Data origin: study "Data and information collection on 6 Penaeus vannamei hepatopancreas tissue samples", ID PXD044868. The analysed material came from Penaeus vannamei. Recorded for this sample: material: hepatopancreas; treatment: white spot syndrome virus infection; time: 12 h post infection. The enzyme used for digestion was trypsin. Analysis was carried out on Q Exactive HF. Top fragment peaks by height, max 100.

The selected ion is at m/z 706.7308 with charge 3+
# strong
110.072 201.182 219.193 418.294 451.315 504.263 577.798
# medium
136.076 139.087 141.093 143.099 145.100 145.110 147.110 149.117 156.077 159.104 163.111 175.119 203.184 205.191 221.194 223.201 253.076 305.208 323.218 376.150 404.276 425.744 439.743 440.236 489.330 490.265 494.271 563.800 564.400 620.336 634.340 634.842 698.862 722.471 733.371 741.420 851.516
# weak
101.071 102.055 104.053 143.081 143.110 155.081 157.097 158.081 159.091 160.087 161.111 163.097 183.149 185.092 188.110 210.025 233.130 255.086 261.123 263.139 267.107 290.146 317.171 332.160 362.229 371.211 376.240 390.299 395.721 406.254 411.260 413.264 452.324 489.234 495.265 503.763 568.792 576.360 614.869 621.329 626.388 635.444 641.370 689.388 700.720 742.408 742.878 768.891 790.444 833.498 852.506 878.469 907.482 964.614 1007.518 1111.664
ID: [+304.2054]-IAHDHEFLESALK[+304.2054]
Confidence in the match: confident
Chemical formula: C82[13C]14H152N24[15N]2O27 | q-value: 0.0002 | Protein: Glutathione synthetase (C7M84_007760, A0A423TBF6) | Taxon: Penaeus vannamei | Observed mass: 2117.171 Da | Residues the ladder does not order: none
Fragment ions:
- imm. E, 102.06
- imm. H, 110.07
- b4^2, 371.21
- a1, 390.30
- b1, 418.29
- b5^2, 439.74
- y1, 451.32
- b2, 489.33
- b6-18^2, 495.27
- b6^2, 504.26
- y2, 564.40
- b7-18^2, 568.79
- b7^2, 577.80
- b3, 626.39
- b8^2, 634.34
- b8^2 M+1, 634.84
- y3, 635.44
- y9^2, 689.39
- b9^2, 698.86
- parent-18^3, 700.72
- y4, 722.47
- b10-18^2, 733.37
- b4, 741.42
- b11-18^2, 768.89
- y5-18, 833.50
- y5, 851.52
- b5, 878.47
- b6, 1007.52
- y7, 1111.66